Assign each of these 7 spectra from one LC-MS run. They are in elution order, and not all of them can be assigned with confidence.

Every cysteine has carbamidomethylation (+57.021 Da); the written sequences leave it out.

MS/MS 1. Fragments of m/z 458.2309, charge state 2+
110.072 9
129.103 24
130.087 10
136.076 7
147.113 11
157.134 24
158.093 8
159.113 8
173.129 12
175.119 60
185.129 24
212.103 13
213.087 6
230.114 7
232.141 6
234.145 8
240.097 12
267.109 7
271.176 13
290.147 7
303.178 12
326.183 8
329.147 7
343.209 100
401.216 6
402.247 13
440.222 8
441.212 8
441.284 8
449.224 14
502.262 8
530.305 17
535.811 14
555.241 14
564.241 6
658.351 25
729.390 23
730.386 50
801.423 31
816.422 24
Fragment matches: y1 +R 175.119, y3 +PA 343.209, y6 +SLD 658.351, y1-17 158.093, y3-17 326.183, y4-17 441.212, b2-18 240.097, b4-18 440.222, b5-18 555.241, a2 230.114, prec-18^2 449.224
Suggested sequence: QESLDPAR
Assignment confidence: 0.55
Not ruled out: another sequence or form (0.45)
Probable second peptide in the scan: IAAEQVAGR/2 at m/z 457.76, with b2 185.129, y2 232.141, y3 303.178, y4 402.247, y5 530.305, y7 730.386, y8 801.423

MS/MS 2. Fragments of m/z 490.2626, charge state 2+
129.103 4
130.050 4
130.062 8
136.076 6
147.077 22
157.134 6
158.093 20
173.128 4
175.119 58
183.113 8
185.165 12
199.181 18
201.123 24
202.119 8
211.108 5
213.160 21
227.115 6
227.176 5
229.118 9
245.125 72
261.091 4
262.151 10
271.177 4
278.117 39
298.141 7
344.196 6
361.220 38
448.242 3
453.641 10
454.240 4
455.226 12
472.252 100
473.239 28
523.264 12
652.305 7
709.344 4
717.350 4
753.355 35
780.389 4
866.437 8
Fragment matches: y1 +R 175.119, y4 +GQY 523.264, y5 +E 652.305, y6 +T 753.355, y7 +L 866.437, b2 +IL 227.176, y1-17 158.093, a2 199.181, imm(Y) 136.076
Suggested sequence: ILTEGQYR
Assignment confidence: 0.85
Not ruled out: another sequence or form (0.15)
Error: -2.9 ppm; Share of listed intensity explained: 26%

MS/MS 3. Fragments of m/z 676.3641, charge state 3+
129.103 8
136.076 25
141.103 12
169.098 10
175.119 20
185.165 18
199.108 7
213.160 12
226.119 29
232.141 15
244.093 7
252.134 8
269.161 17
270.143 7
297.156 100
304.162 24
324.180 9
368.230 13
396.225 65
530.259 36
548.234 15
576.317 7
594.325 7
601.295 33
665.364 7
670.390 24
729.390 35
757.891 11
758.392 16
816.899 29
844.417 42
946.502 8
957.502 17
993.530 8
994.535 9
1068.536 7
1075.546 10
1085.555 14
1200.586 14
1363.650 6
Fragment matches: none made
Suggested sequence: unknown

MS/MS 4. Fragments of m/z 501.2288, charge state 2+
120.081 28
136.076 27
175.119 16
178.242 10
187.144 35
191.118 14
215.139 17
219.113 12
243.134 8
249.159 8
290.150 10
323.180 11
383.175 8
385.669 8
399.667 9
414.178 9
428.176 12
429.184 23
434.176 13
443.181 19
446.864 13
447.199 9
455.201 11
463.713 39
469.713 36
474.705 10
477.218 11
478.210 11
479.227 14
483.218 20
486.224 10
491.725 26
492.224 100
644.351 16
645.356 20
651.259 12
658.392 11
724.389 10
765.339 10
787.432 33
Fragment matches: none made
Suggested sequence: unassigned

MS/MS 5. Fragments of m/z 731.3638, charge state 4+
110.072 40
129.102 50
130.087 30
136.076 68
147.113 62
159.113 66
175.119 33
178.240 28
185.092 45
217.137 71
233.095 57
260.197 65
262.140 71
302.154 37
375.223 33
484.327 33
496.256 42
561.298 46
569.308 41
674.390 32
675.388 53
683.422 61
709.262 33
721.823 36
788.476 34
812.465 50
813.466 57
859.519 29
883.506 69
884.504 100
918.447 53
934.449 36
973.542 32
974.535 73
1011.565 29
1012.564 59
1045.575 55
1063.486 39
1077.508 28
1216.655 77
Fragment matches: y1 +K 147.113, y2 +L 260.197, y3 +D 375.223, y5 +HG 569.308, y7 +WY 918.447, y1-18 129.102, y1-17 130.087, b9-18^2 496.256, a2 233.095, imm(H) 110.072, imm(Y) 136.076
Suggested sequence: EMATTKPLHVIYGASNYQWYHGDLK
Assignment confidence: 0.60
Not ruled out: another sequence or form (0.40)
Probable second peptide in the scan: MIGFQAEGAAPIVR/2 at m/z 730.39, with y1 175.119, b3 302.154, y4 484.327, y7 683.422, y8 812.465, y9 883.506, y10 1011.565

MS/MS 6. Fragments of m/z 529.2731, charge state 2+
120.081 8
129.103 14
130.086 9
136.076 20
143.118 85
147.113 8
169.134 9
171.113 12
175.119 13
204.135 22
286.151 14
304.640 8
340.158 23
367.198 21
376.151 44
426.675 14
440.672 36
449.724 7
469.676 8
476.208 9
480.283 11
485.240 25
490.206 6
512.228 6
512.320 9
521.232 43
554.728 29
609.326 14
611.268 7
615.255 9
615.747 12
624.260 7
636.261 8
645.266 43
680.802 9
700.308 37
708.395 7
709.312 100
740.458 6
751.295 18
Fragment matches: none made
Suggested sequence: none found

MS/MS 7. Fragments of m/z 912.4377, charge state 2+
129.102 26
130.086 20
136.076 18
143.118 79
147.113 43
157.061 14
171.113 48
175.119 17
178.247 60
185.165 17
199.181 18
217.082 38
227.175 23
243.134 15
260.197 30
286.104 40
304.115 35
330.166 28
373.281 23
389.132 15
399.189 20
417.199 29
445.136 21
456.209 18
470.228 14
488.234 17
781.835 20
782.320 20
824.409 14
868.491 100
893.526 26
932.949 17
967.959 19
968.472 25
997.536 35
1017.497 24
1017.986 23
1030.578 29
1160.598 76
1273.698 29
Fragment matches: none made
Suggested sequence: unknown

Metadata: Material from Moorella thermoacetica ATCC 39073 was analysed. The proteins were cleaved with trypsin. Measured on Orbitrap Fusion Lumos (HCD).